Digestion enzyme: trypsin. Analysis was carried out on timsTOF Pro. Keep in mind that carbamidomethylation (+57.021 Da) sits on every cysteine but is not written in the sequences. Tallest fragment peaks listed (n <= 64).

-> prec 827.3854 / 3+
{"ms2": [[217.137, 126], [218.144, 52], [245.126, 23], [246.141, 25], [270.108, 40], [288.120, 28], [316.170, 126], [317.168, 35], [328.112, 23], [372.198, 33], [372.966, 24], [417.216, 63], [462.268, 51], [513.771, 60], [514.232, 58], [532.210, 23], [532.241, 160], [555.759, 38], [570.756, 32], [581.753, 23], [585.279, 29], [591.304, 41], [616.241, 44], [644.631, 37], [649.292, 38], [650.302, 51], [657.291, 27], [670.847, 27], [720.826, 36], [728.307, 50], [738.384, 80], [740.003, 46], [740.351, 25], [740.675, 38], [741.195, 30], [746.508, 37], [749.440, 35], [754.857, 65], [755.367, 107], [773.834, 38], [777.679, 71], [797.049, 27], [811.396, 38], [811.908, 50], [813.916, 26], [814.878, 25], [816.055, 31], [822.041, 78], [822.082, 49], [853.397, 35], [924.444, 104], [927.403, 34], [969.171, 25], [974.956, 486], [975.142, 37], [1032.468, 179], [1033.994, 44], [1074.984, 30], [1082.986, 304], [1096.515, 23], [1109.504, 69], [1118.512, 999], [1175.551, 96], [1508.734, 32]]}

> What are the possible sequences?
1) MIATDPDDIHAYNVADFESLSR	0.99

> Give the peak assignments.
y4	462.268
y5	591.304
y6	738.384
y7	853.397
y8	924.444
y13	1508.734
y13++	754.857
y14++	811.396
y17++	974.956
y18++	1032.468
y19++	1082.986
y20++	1118.512
b3	316.170
b4	417.216
b5	532.241
b10	1109.504
y2-NH3	245.126
b5-H2O	514.232
b11-H2O++	581.753
a2	217.137
ATD-H2O internal	270.108
ATD internal	288.120
DPD internal	328.112
PDDIHA internal	649.292

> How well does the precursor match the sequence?
That is an error of +0.7 ppm, since the calculated m/z is 827.3848.

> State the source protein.
Collagen type XII alpha 1 chain (COL12A1, A0AC11BEF1), residues 1345 to 1366 (shared; other genes: 1).

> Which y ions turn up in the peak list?
y4, y5, y6, y7, y8, y13, y14, y17, y18, y19 and y20.